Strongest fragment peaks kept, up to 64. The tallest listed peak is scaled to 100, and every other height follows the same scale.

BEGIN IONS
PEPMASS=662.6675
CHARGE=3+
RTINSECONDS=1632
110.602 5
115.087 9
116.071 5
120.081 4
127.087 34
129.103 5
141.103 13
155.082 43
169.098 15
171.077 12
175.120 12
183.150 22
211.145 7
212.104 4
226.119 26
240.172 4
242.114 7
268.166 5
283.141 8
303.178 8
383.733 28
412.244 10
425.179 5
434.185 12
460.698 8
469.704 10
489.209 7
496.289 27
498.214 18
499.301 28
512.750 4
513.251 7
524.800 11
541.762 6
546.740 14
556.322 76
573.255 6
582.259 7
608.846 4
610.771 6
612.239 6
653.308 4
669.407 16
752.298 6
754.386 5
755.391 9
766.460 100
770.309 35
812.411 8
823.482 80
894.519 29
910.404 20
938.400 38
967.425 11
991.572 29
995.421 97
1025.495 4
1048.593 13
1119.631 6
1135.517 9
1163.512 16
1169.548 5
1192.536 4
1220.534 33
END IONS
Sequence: N[Ammonia-loss]GDRGETGPAGPAGPIGPVGAR
Posterior probability: 65%
Precursor neutral mass: 1984.981 Da
Matched peaks:
127.09 → internal-GP-CO
141.10 → internal-PA-CO
155.08 → internal-GP
169.10 → internal-PA
175.12 → y(1)+
183.15 → internal-PI-CO
211.15 → internal-PI
226.12 → internal-GPA
268.17 → internal-GPI
283.14 → internal-GPAG
303.18 → y(3)+
383.73 → y(8)++
412.24 → y(9)++
425.18 → b(9)-H2O++
434.19 → b(9)++
460.70 → b(10)-H2O++
469.70 → b(10)++
489.21 → b(11)-H2O++
496.29 → y(11)++
498.21 → b(11)++
499.30 → y(5)+
524.80 → y(12)++
546.74 → b(12)++
556.32 → y(6)+
573.26 → b(13)-H2O++
582.26 → b(13)++
608.85 → y(14)++
610.77 → b(14)++
612.24 → b(6)+
669.41 → y(7)+
752.30 → b(8)-H2O+
766.46 → y(8)+
770.31 → b(8)+
823.48 → y(9)+
894.52 → y(10)+
910.40 → a(10)+
938.40 → b(10)+
967.43 → a(11)+
991.57 → y(11)+
995.42 → b(11)+
1048.59 → y(12)+
1119.63 → y(13)+
1135.52 → a(13)+
1163.51 → b(13)+
1192.54 → a(14)+
1220.53 → b(14)+

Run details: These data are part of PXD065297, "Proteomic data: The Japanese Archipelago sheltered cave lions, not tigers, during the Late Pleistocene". Large felid subfossils from the Japanese Archipelago, long assumed to be tigers, were examined by ancient DNA, palaeoproteomics and radiocarbon dating to resolve their identity. Palaeoproteomics checked ancient bone peptides for lion- or tiger-diagnostic variants, using reference proteomes generated from bones of a modern museum lion and tiger; these runs are the modern reference specimens. Modern bone powder (20 mg) incubated in 50 mM ammonium bicarbonate at 65 °C, BCA-quantified, 20 µg digested overnight with trypsin, C18 StageTip cleanup; nanoLC C18 15 cm column, 77-min gradient, Orbitrap DDA. Sample details: organism: Panthera leo; material: bone; setting: modern museum specimen; extract: ammonium bicarbonate extraction, trypsin digestion. Protein digestion was performed with trypsin. Instrument and fragmentation method: Orbitrap Exploris 480, HCD.